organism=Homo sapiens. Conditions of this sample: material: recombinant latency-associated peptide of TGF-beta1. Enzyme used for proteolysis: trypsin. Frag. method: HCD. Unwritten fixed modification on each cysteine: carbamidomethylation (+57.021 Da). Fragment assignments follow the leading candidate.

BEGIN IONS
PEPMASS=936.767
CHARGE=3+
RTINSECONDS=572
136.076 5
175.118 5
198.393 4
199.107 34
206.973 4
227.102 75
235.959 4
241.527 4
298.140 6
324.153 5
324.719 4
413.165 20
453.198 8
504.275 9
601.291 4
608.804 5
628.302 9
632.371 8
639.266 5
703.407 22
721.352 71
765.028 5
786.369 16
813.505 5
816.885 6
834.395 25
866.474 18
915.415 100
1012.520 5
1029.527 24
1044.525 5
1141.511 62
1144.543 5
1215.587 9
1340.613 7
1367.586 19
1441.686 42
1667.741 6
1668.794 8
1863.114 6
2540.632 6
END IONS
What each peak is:
915.415 b9
227.102 int EP
721.352 y12++
1141.511 b11
1441.686 y12
199.107 int EP-CO
834.395 y14++
1029.527 y8
703.407 y6
413.165 int PEAD
1367.586 b13
866.474 y7
786.369 b8
1215.587 y10
504.275 y4
628.302 b6
453.198 int EPEP
632.371 y5
298.140 int AEP
1144.543 y9
175.118 y1
324.153 int PEP
1012.520 y8-NH3
136.076 Imm-Y
Sequence: DRVAGESAEPEPEPEADYYAKEVTR
Confidence: 99%
Other candidates: none
Modifications: none
Chemical formula: C120H182N32O46
Share of listed intensity explained: 87%
Backbone bonds with an ion: 13 of 24
Protein's organism: Homo sapiens
Neutral mass: 2807.279 Da